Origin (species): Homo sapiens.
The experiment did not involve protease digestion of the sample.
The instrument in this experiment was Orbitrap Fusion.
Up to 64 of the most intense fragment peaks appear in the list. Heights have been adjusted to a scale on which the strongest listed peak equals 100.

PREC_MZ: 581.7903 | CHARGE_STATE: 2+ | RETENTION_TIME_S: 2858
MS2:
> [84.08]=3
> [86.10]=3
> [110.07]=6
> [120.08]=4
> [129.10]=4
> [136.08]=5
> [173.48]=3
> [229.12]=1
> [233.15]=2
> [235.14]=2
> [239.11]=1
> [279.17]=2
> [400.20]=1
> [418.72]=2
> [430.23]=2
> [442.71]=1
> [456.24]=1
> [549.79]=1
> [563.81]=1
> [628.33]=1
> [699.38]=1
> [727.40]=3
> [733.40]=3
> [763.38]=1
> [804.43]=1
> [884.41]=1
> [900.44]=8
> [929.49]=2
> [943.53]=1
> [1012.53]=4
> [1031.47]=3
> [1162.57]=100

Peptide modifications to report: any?
Yep: oxidation on M4.

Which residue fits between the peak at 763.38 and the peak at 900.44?
Gap: 137.06 | Match: histidine (H) | Residue mass: 137.06

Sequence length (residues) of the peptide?
Residue count: 9.

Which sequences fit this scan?
1) YVHM(ox)VTHFI (near certain)

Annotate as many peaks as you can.
279.17 → y2
763.38 → y6
900.44 → y7
400.20 → b3
884.41 → b7
442.71 → b7²⁺
1031.47 → b8
699.38 → y6-CH4SO
235.14 → a2
549.79 → precursor-CH4SO²⁺
1162.57 → precursor
86.10 → imm. L/I
110.07 → imm. H
120.08 → imm. F
136.08 → imm. Y
Probably co-isolated: KVDSPTVTTTL, 2+, precursor 581.32. Ions: y2 233.15, b4 430.23, b6 628.33, b7 727.40, b9 929.49